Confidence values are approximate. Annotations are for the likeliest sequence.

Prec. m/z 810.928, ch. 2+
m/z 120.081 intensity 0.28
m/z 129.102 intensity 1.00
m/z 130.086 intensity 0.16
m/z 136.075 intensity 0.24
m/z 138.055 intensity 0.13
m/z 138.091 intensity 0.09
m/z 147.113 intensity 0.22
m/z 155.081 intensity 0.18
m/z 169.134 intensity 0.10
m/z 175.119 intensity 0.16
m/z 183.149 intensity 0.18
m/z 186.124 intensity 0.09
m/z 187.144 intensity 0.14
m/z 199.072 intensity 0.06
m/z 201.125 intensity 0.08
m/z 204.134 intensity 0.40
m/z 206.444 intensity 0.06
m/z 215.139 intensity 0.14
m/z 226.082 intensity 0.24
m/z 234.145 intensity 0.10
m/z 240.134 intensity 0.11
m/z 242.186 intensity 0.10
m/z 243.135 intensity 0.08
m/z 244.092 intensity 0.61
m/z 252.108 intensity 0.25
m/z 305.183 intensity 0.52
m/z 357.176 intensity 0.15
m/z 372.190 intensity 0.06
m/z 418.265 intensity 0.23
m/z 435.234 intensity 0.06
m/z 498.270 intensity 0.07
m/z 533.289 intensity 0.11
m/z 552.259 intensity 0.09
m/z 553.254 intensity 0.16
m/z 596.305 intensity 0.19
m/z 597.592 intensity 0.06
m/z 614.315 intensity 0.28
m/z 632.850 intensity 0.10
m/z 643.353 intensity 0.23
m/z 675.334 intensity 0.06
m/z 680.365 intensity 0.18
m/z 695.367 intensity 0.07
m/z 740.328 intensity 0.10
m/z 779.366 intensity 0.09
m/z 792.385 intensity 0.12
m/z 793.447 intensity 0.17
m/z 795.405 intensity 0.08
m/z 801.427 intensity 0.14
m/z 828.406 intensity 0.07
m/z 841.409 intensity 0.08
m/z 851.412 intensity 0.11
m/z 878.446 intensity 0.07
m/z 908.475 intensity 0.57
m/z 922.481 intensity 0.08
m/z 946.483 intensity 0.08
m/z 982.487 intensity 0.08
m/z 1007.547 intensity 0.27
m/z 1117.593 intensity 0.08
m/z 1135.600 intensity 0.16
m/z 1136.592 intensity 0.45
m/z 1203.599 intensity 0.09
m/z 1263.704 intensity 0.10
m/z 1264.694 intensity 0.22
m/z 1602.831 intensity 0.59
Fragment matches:
147.113 y1
204.134 y2
305.183 y3
418.265 y4
533.289 y5
680.365 y6
793.447 y7
908.475 y8
1007.547 y9
1136.592 y10
1264.694 y11
632.850 y11^2
244.092 b2
357.176 b3
614.315 b5
828.406 b7
1203.599 b10
129.102 y1-H2O
130.086 y1-NH3
186.124 y2-H2O
226.082 b2-H2O
596.305 b5-H2O
695.367 b6-H2O
187.144 internal IT-CO
215.139 internal IT
242.186 internal IK
120.081 immonium F
Assignment: ENIKEVN[Deamidated]IFDITGK (prob. 99%)
Modifications: deamidation on N7; Formula: C72H117N17O25; Protein: T9SS sorting signal type C domain-containing protein (SAMN05444388_1341, A0A1M5WDX0); Location: 405-418; Protein's organism: Flavobacterium johnsoniae; Neutral mass: 1619.841 Da

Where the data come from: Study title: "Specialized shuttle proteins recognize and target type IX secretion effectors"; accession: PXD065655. This sample is of Flavobacterium johnsoniae origin. Recorded for this sample: strain: CJ1827 (streptomycin-resistant derivative of ATCC 17061); material: cell lysate; medium: Casitone Yeast Extract (CYE); extract: anti-GFP co-immunoprecipitation after DSSO cross-linking. Peptides were generated by digestion with trypsin. Spectra from Q Exactive Plus. Charge deconvolution was applied to those fragments whose charge was readable.